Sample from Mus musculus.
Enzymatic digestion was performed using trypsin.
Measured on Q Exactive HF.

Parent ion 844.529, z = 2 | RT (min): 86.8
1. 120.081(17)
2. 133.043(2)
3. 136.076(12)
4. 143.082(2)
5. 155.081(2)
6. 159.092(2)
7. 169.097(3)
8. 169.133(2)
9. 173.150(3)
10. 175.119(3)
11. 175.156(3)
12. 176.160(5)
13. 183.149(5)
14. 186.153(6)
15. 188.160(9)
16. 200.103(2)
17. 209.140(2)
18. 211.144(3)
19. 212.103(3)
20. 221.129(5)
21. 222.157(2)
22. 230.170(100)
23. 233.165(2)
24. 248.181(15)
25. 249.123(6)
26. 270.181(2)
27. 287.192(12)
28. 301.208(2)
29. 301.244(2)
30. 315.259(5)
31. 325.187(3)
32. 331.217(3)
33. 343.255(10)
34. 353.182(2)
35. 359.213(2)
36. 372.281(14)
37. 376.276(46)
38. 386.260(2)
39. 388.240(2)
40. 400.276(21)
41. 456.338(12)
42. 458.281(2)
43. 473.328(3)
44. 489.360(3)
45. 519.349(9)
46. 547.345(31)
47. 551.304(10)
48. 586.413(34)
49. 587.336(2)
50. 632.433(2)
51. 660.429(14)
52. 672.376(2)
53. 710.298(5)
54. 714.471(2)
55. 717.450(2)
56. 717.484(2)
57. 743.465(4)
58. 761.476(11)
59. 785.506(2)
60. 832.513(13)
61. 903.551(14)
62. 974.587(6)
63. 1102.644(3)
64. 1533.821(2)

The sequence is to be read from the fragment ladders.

The precursor is at m/z 844.529, its charge is 2+, and its neutral mass is 1687.043 Da.

The y ladder begins at 19.018 (water plus a proton) and is read from the C-terminus:
y1 376.276: +357.258 = K(+229.16)
y2 489.360: +113.084 = L/I
y3 586.413: +97.053 = P
y4 714.471: +128.058 = Q
y5 785.506: +71.035 = A
From the end of the y ladder to the whole peptide (MH+): 902.54 = a gap, left open

b ladder from the N-terminus, baseline proton = 1.007:
b1 287.192: +286.185 = G with the terminal +229.16
b2 400.276: +113.084 = L/I
b3 547.345: +147.069 = F
b4 660.429: +113.084 = L/I
b5 761.476: +101.047 = T
b6 832.513: +71.037 = A
b7 903.551: +71.038 = A
b8 974.587: +71.036 = A
b9 1102.644: +128.057 = Q
The whole peptide (MH+ - H2O) lies 567.40 above the last b ion, matching a gap, left open

(+229.16)-GLFLTAAAQPLK(+229.16) matches; calculated mass 1687.044 Da. The masses do not tell L from I, so that choice is not read from the ladders.

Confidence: 0.99
Assigned peaks: 230.170 intact tag | 376.276 y1 | 586.413 y3 | 547.345 b3 | 400.276 b2 | 120.081 Imm-F | 903.551 b7 | 372.281 a2 | 660.429 b4 | 832.513 b6 | 287.192 b1 | 761.476 b5 | 519.349 a3 | 974.587 b8 | 183.149 internal PL-CO | 743.465 b5-H2O | 1102.644 b9 | 489.360 y2 | 211.144 internal PL | 785.506 y5 | 200.103 internal AQ | 632.433 a4 | 714.471 y4 | 143.082 internal AA